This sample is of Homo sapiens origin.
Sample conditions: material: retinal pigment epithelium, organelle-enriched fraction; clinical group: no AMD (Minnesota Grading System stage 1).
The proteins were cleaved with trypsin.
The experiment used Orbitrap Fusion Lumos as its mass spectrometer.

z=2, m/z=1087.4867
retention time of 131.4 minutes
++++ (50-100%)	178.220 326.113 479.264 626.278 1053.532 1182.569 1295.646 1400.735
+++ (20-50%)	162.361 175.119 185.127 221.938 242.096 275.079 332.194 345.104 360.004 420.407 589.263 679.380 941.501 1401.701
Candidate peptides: {"DDNIC(cam)NFLEGGSLIGGSDYK": "high, 90%"}
Mods: carbamidomethylation on C5; Precursor error: -2.1 ppm; Bonds covered: 5 of 19; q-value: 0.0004; Order not shown by the fragments: D1-N3, I4-F7, G10-I14, G15-K20
Annotation:
345.104 → b3
626.278 → y6
1053.532 → y11
1182.569 → y12
1295.646 → y13